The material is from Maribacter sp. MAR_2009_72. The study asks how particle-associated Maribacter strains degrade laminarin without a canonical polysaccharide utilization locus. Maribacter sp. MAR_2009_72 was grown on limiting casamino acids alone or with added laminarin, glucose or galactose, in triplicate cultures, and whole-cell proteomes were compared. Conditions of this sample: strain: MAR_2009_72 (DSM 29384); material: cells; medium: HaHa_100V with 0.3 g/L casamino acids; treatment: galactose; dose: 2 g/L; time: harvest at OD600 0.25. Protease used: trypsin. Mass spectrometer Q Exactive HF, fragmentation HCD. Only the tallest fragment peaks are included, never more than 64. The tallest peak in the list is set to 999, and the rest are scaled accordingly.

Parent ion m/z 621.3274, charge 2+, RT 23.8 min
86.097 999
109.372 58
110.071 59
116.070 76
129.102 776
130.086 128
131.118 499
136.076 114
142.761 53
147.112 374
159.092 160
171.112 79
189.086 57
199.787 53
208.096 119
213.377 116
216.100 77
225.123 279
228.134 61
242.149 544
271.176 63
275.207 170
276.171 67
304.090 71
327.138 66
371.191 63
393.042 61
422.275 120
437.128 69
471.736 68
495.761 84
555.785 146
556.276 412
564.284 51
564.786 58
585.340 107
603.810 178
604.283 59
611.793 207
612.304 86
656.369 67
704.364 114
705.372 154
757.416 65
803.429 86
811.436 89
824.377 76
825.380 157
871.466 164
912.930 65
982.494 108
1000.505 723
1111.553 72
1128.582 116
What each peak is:
y1: 147.112
y2: 275.207
y3: 422.275
y4: 585.340
y5: 656.369
y6: 757.416
y7: 871.466
y8: 1000.505
y9^2: 564.786
b2: 242.149
b3: 371.191
y1-H2O: 129.102
y1-NH3: 130.086
y8-H2O: 982.494
y9-H2O^2: 555.785
y9-NH3^2: 556.276
b2-NH3: 225.123
internal-FK: 276.171
Imm-L/I: 86.097
Imm-Y: 136.076
Best hit: LQENTAYFKK (confidence 99%)
Elemental formula: C57H88N14O17; Monoisotopic mass: 1240.6452 Da; Precursor error: -4.0 ppm; Explained intensity: 61%; Bond coverage: 9 of 9; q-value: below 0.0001